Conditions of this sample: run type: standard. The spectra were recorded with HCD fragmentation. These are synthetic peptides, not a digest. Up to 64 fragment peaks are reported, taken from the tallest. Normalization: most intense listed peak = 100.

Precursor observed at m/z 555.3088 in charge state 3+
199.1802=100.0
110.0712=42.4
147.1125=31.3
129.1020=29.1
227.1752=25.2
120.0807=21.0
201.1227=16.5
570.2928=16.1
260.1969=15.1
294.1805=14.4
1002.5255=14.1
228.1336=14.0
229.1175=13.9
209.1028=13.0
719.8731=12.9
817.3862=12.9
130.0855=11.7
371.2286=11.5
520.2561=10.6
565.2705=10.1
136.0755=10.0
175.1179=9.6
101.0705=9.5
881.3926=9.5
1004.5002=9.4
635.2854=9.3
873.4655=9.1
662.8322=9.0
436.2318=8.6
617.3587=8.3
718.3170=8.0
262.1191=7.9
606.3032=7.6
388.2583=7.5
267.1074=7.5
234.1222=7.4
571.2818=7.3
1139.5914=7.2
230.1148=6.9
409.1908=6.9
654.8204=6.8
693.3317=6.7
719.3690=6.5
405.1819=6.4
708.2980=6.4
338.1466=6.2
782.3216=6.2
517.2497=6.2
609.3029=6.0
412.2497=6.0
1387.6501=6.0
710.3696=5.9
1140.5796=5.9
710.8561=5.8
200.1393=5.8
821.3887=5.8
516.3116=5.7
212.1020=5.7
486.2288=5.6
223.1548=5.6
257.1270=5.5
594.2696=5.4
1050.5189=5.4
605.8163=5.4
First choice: LLINAHEQQTQQLK
Probability: 99%
Next best: none
Modified residues: none
Formula: C72H122N22O23
Error: -0.4 ppm
Precursor neutral mass: 1662.905 Da
Residues whose order the peaks leave open: none
Annotated peaks: 199.1802 (a2) | 110.0712 (Imm-H) | 147.1125 (y1) | 129.1020 (y1-H2O) | 227.1752 (b2) | 570.2928 (y9 2+) | 260.1969 (y2) | 1002.5255 (y8) | 228.1336 (int. IN) | 209.1028 (int. AH) | 130.0855 (y1-NH3) | 371.2286 (y3-NH3) | 101.0705 (Imm-Q) | 873.4655 (y7) | 662.8322 (y11 2+) | 436.2318 (int. INAH) | 617.3587 (y5) | 388.2583 (y3) | 267.1074 (int. HE) | 1139.5914 (y9) | 230.1148 (int. QT) | 719.3690 (y12 2+) | 338.1466 (int. AHE) | 710.3696 (y12-H2O 2+) | 710.8561 (y12-NH3 2+) | 200.1393 (int. IN-CO) | 516.3116 (y4) | 212.1020 (int. QT-H2O) | 486.2288 (int. QQTQ) | 605.8163 (y10 2+)